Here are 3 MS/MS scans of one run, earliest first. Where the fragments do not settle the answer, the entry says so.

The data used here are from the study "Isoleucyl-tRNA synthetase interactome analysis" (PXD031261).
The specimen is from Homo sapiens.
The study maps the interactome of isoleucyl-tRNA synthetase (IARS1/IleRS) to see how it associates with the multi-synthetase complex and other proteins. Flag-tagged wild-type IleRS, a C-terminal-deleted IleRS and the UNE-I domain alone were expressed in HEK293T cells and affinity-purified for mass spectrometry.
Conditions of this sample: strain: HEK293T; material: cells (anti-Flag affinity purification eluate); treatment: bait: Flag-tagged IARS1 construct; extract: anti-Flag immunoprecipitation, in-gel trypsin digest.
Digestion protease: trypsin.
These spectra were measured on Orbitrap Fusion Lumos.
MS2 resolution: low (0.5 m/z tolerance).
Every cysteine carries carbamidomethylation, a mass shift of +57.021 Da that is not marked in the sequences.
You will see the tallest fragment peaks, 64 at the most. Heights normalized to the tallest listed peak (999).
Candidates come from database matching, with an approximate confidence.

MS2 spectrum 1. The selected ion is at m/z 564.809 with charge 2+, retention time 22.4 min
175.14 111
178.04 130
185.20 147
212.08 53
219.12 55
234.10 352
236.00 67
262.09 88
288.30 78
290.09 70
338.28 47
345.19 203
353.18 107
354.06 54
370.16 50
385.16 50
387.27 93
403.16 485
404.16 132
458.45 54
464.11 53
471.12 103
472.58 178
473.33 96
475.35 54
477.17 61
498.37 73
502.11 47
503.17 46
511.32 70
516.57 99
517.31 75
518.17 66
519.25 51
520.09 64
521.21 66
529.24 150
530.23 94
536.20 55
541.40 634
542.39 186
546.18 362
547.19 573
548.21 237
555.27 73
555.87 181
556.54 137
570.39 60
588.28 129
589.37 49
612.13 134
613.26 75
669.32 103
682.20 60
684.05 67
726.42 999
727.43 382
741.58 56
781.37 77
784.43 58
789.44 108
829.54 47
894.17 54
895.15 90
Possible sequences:
* LAW[Dioxidation]GQPVGLR - 90%
Elemental formula: C51H81N15O14; Calculated monoisotopic mass: 1127.6087 Da; Backbone bonds with an ion: 7 of 9; Organism: Homo sapiens; Precursor neutral mass: 1127.603 Da
Identified fragments: 175.14 [y1], 185.20 [b2], 288.30 [y2], 345.19 [y3], 385.16 [b3-H2O], 403.16 [b3], 404.16 [b3 isotope], 541.40 [y5], 542.39 [y5 isotope], 555.87 [p-H2O^2+], 588.28 [b5], 589.37 [b5 isotope], 669.32 [y6], 726.42 [y7], 727.43 [y7 isotope], 784.43 [b7]

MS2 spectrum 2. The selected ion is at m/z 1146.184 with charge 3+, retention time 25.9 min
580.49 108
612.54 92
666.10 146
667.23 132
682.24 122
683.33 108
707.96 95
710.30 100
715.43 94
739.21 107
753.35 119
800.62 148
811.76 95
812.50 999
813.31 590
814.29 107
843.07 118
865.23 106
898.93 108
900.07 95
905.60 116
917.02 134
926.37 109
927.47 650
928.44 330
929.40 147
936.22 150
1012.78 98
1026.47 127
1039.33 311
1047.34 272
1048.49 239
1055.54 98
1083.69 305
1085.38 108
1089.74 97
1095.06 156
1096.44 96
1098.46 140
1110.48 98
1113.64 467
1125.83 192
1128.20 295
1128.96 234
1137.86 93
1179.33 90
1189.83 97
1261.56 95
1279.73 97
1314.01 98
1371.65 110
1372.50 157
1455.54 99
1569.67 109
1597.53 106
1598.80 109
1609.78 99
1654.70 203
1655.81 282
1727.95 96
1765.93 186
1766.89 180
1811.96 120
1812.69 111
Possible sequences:
* QLSQATAAATNHTTDN[Deamidated]GVGPEEESVDPNQYYK - 55%
* QLSQATAAATN[Deamidated]HTTDNGVGPEEESVDPNQYYK - 30%
The doubt is over which residue is modified.
Organism: Homo sapiens; Precursor neutral mass: 3435.530 Da
Identified fragments (best match): 715.43 [y5], 812.50 [y6], 813.31 [y6 isotope], 927.47 [y7], 928.44 [y7 isotope], 1026.47 [y8], 1098.46 [b22^2+], 1113.64 [y9], 1371.65 [y11], 1455.54 [y27^2+], 1654.70 [y14]

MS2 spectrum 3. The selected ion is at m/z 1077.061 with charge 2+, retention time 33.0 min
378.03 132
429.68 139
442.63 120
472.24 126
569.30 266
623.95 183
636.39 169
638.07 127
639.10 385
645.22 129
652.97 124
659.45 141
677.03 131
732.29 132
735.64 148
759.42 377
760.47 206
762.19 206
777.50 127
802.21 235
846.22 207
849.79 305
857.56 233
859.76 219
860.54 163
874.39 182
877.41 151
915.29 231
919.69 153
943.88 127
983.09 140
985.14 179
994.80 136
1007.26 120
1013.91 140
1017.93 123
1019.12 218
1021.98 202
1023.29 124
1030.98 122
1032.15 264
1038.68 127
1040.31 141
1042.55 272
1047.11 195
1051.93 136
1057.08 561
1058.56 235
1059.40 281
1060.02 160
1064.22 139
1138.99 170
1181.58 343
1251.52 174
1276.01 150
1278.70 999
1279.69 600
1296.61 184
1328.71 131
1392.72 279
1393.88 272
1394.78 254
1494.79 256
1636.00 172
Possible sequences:
* AAYPDLENPPLLVTPSQQ[Deamidated]AK - 25%
* AAYPDLENPPLLVTPSQ[Deamidated]QAK - 20%
The doubt is over which residue is modified.
Precursor neutral mass: 2152.107 Da
Identified fragments (best match): 659.45 [y6], 760.47 [b7 or y7], 762.19 [y14^2+], 857.56 [b8-NH3], 859.76 [y8], 874.39 [b8], 1181.58 [b11], 1494.79 [b14], 1636.00 [y15]